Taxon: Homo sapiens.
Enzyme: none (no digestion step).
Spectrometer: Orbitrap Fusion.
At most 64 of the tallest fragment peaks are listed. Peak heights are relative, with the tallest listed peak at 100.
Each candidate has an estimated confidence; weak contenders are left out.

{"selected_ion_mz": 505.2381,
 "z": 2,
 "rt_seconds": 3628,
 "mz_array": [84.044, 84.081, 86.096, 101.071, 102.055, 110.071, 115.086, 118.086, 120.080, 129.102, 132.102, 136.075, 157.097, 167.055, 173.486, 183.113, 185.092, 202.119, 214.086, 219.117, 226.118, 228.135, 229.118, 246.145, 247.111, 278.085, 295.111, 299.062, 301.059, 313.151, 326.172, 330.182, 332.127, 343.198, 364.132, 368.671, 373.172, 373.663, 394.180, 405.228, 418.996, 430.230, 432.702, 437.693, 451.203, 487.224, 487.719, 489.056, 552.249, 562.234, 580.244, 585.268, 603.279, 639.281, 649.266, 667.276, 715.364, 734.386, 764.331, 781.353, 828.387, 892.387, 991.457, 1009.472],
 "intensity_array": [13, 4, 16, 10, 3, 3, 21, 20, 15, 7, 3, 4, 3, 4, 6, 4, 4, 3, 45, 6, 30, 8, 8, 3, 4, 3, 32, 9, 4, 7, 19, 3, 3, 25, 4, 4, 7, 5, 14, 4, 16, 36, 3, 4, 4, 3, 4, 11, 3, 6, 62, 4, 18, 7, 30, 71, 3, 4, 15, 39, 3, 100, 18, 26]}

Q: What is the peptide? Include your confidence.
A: FM[Oxidation]VGESPQV, very high

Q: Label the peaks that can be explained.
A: 84.044 imm(E-H2O), 101.071 imm(Q), 102.055 imm(E), 118.086 y1, 120.080 imm(F), 129.102 int. VG-CO, 157.097 int. VG, 185.092 int. SP, 219.117 int. M[Oxidation]V-CO, 226.118 int. PQ, 228.135 y2-H2O, 229.118 y2-NH3, 246.145 y2, 247.111 int. M[Oxidation]V, 295.111 b2, 313.151 int. SPQ, 326.172 y3-NH3, 330.182 b3-CH4SO, 343.198 y3, 373.172 int. VGES, 394.180 b3, 430.230 y4, 451.203 b4, 552.249 a5, 562.234 b5-H2O, 580.244 b5, 603.279 b6-CH4SO, 639.281 a6, 649.266 b6-H2O, 667.276 b6, 715.364 y7, 764.331 b7, 828.387 b8-CH4SO, 892.387 b8, 1009.472 p

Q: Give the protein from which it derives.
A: DNA helicase B (HELB, Q8NG08), residues 1053 to 1061.

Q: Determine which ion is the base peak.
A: m/z 892.387 is due to b8, that is, the first 8 residues (FMVGESPQ), charge 1+.

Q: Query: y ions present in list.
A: y1, y2, y3, y4 and y7.

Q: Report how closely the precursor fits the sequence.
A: With a calculated m/z of 505.2366, the error comes to +3.0 ppm.